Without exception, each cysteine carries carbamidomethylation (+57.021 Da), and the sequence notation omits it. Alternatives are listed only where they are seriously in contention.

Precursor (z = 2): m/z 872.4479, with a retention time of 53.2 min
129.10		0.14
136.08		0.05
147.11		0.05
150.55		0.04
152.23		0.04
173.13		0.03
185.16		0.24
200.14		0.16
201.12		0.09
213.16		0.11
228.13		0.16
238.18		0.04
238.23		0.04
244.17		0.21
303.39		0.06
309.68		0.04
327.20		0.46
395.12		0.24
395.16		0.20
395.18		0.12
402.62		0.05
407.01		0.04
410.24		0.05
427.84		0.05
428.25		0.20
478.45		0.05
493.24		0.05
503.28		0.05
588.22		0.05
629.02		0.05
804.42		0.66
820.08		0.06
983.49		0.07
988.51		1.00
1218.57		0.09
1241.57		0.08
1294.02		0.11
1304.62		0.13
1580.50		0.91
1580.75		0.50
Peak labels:
129.10	y1-H2O
147.11	y1
173.13	internal-LS-CO
185.16	a2
200.14	internal-NL-CO
201.12	internal-LS
213.16	b2
228.13	internal-NL
327.20	b3
503.28	y4
804.42	y7
988.51	y9
1304.62	y12
1580.75	b15-NH3
Putative peptide: IVNLSNDPSPGFNIEK (prob. 90%)
Mods: none
Chemical formula: C77H122N20O26
Precursor mass error: -1.5 ppm
Bonds covered: 7 of 15
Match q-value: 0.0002
Stretches of unproven order: I1-V2, S5-D7, P8-S9, P10-F12, N13-E15

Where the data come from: Biological source: Schistosoma mansoni. Experimental condition: material: esophageal fragment of adult worm; time: adult, 45 days after mouse infection. Protein cleavage by trypsin. Mass spectrometer used: Q Exactive HF.